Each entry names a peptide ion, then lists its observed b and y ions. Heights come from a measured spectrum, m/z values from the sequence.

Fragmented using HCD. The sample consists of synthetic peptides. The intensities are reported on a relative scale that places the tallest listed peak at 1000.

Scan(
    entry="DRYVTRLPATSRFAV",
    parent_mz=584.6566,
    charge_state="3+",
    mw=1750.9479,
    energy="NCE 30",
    peaks=[(396.212,800,"b6++"),(424.735,200,"y8++"),(452.754,200,"b7++"),(579.325,1000,"y5"),(609.851,200,"y11++"),(659.385,200,"y12++"),(740.917,1000,"y13++"),(848.462,600,"y8")]
)

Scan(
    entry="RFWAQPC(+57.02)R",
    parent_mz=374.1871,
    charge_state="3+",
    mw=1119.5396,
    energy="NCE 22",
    peaks=[(175.119,70,"y1"),(216.605,130,"y3++"),(245.632,20,"b3++"),(281.150,30,"b4++"),(304.177,50,"b2"),(335.150,40,"y2"),(432.202,1000,"y3"),(490.256,160,"b3"),(560.261,60,"y4"),(561.293,510,"b4"),(689.352,70,"b5")]
)

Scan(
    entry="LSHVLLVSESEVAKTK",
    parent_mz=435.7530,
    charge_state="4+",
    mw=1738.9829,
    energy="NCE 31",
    peaks=[(147.113,240,"y1"),(201.123,70,"b2"),(248.160,200,"y2"),(326.842,20,"y9+++"),(332.213,30,"b6++"),(338.182,280,"b3"),(359.864,20,"y10+++"),(376.255,150,"y3"),(381.721,310,"y7++"),(437.251,760,"b4"),(446.243,100,"y8++"),(447.293,460,"y4"),(489.759,980,"y9++"),(539.293,260,"y10++"),(542.974,40,"y15+++"),(546.361,410,"y5"),(550.335,1000,"b5"),(595.835,70,"y11++"),(663.419,680,"b6"),(675.404,210,"y6"),(762.436,780,"y7"),(891.478,120,"y8"),(978.510,230,"y9")]
)

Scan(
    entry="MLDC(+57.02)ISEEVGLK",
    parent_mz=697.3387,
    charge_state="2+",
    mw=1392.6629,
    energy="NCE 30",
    peaks=[(147.113,80,"y1"),(245.132,320,"b2"),(260.197,30,"y2"),(317.218,180,"y3"),(360.159,240,"b3"),(416.287,140,"y4"),(517.763,50,"y9++"),(520.189,110,"b4"),(545.329,100,"y5"),(575.276,10,"y10++"),(631.818,30,"y11++"),(633.273,30,"b5"),(674.372,120,"y6"),(761.404,880,"y7"),(874.488,380,"y8"),(1034.519,330,"y9"),(1149.546,1000,"y10"),(1262.630,130,"y11")]
)

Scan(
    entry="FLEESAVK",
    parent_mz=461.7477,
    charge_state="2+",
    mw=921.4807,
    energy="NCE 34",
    peaks=[(147.113,200,"y1"),(246.181,250,"y2"),(261.160,160,"b2"),(317.218,110,"y3"),(404.250,290,"y4"),(533.293,190,"y5"),(662.336,1000,"y6"),(775.420,390,"y7")]
)

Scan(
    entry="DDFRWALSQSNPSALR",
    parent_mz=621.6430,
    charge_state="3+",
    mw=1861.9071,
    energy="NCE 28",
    peaks=[(175.119,50,"y1"),(231.061,30,"b2"),(272.166,290,"y5++"),(288.203,20,"y2"),(329.188,50,"y6++"),(359.240,40,"y3"),(396.177,70,"b6++"),(436.733,20,"y8++"),(446.272,100,"y4"),(452.719,90,"b7++"),(480.249,30,"y9++"),(496.235,90,"b8++"),(534.231,50,"b4"),(543.325,1000,"y5"),(560.265,30,"b9++"),(603.781,70,"b10++"),(657.368,220,"y6"),(720.310,40,"b5"),(743.400,20,"y13++"),(744.400,360,"y7"),(791.347,300,"b6"),(816.934,20,"y14++"),(872.458,70,"y8"),(904.431,350,"b7"),(959.490,90,"y9"),(991.463,120,"b8"),(1119.522,60,"b9"),(1206.554,40,"b10"),(1320.597,40,"b11")]
)

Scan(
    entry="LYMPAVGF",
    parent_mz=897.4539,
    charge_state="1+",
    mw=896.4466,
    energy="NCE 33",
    peaks=[(166.086,140,"y1"),(223.108,200,"y2"),(277.155,840,"b2"),(322.176,420,"y3"),(393.213,60,"y4"),(408.195,80,"b3"),(490.266,1000,"y5"),(576.285,60,"b5"),(621.307,140,"y6")]
)

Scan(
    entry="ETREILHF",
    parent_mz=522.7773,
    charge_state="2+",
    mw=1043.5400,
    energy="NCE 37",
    peaks=[(166.086,120,"y1"),(303.145,310,"y2"),(387.199,50,"b3"),(416.229,30,"y3"),(440.238,80,"b7++"),(458.256,40,"y7++"),(516.241,130,"b4"),(629.325,420,"b5"),(742.409,1000,"b6"),(879.468,40,"b7")]
)

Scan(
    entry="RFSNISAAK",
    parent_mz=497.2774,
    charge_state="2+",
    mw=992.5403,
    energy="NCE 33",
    peaks=[(147.113,910,"y1"),(218.150,700,"y2"),(289.187,220,"y3"),(304.177,20,"b2"),(309.672,60,"b5++"),(353.188,170,"b6++"),(376.219,190,"y4"),(388.706,20,"b7++"),(391.209,30,"b3"),(505.252,670,"b4"),(603.346,20,"y6"),(618.336,390,"b5"),(690.378,40,"y7"),(705.368,570,"b6"),(776.405,1000,"b7"),(837.446,40,"y8"),(847.442,750,"b8")]
)

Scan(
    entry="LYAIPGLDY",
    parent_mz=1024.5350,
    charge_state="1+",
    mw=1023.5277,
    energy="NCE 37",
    peaks=[(182.081,60,"y1"),(277.155,1000,"b2"),(297.108,220,"y2"),(348.192,360,"b3"),(410.192,30,"y3"),(467.214,20,"y4"),(564.266,250,"y5")]
)

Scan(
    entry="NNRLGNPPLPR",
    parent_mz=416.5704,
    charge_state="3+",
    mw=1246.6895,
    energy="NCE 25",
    peaks=[(175.119,20,"y1"),(241.658,60,"y4++"),(272.172,70,"y2"),(290.184,880,"y5++"),(335.175,60,"b6++"),(383.701,50,"b7++"),(385.194,30,"b3"),(385.256,70,"y3"),(482.309,1000,"y4"),(498.278,20,"b4"),(510.309,40,"y9++"),(555.300,180,"b5"),(567.331,90,"y10++"),(579.361,370,"y5"),(669.343,650,"b6")]
)